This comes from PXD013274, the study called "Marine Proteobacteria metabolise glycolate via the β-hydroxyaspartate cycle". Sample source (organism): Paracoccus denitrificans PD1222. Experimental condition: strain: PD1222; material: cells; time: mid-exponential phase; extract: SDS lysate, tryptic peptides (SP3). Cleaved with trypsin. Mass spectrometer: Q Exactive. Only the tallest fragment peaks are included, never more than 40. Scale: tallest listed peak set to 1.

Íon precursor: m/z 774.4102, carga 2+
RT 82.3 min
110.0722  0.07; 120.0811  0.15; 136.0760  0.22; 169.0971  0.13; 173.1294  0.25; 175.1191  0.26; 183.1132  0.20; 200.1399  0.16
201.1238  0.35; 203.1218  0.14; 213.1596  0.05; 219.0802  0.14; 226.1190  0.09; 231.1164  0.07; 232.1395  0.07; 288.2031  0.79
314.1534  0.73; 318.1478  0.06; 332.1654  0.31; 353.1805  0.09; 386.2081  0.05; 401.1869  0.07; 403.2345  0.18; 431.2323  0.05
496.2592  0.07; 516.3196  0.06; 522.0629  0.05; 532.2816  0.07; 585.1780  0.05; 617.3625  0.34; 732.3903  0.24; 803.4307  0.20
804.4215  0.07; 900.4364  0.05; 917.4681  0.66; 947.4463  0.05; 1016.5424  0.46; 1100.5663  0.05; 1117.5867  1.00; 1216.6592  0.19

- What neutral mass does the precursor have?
  Result 1546.806 Da; calc: (m/z − 1.00728) × 2.

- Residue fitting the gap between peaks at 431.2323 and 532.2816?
  A difference of 101.0493 is observed; it matches threonine (T), residue mass 101.0477.

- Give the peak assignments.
  175.1191: y1 | 288.2031: y2 | 403.2345: y3 | 516.3196: y4 | 617.3625: y5 | 732.3903: y6 | 803.4307: y7 | 917.4681: y8 | 1016.5424: y9 | 1117.5867: y10 | 1216.6592: y11 | 201.1238: b2 | 332.1654: b3 | 431.2323: b4 | 532.2816: b5 | 386.2081: y3-NH3 | 900.4364: y8-NH3 | 1100.5663: y10-NH3 | 183.1132: b2-H2O | 314.1534: b3-H2O | 173.1294: a2 | 203.1218: internal-MV-CO | 219.0802: internal-SM | 231.1164: internal-MV | 318.1478: internal-SMV

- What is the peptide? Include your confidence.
  1. LSMVTVNADTIDLR [very strong]

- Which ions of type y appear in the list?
  y1, y2, y3, y4, y5, y6, y7, y8, y9, y10 and y11.

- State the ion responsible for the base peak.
  The ion y10 accounts for m/z 1117.5867: the last 10 residues (TVNADTIDLR), charge 1+.